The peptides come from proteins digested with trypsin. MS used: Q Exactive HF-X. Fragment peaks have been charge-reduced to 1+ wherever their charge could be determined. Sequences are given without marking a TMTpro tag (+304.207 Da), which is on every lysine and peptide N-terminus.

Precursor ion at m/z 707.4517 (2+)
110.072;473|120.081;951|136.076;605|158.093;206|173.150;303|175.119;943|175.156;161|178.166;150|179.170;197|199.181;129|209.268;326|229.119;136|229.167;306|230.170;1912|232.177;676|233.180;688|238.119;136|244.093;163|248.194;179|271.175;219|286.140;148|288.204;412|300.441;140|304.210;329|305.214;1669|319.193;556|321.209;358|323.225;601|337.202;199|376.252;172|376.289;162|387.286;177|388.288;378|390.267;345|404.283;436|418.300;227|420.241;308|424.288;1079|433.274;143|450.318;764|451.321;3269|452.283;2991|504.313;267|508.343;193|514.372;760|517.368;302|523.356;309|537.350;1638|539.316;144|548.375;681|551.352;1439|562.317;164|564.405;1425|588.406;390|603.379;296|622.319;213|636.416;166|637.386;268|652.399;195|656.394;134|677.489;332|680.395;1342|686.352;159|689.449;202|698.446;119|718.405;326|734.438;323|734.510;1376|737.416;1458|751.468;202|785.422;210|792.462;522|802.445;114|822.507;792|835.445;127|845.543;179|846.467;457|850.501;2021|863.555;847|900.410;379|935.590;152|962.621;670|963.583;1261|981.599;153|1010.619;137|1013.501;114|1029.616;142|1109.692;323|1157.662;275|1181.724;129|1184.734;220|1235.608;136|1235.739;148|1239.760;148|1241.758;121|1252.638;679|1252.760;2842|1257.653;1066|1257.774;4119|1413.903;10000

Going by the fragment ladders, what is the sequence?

Converting the precursor at m/z 707.4517 (2+) to neutral mass gives 1412.889 Da.

With water plus a proton (19.018) as the starting point, the y ladder from the C-terminus reads:
y1 451.321: +432.303 = K(+304.21)
y2 564.405: +113.084 = L/I
y3 677.489: +113.084 = L/I
y4 734.510: +57.021 = G
y5 863.555: +129.045 = E
y6 962.621: +99.066 = V
Delta (MH+ - last y): 451.28 = F with the terminal +304.21

The b series is read from the N-terminus and starts from a proton (1.007):
b1 452.283: +451.276 = F with the terminal +304.21
b2 551.352: +99.069 = V
b3 680.395: +129.043 = E
b4 737.416: +57.021 = G
b5 850.501: +113.085 = L/I
b6 963.583: +113.082 = L/I
How far from the last b ion to MH+ minus water? 432.30 = K(+304.21)

The matching sequence is FVEGLLK, which has a calculated mass of 1412.889 Da. The ladders do not distinguish L from I.

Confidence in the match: 99%
Labelled peaks: 120.081 (imm(F)); 286.140 (internal VEG); 305.214 (intact tag); 424.288 (a1); 451.321 (y1); 452.283 (b1); 523.356 (a2); 551.352 (b2); 564.405 (y2); 652.399 (a3); 677.489 (y3); 680.395 (b3); 698.446 (parent-H2O^2+); 734.510 (y4); 737.416 (b4); 822.507 (a5); 845.543 (y5-H2O); 850.501 (b5); 863.555 (y5); 935.590 (a6); 962.621 (y6); 963.583 (b6); 1413.903 (parent)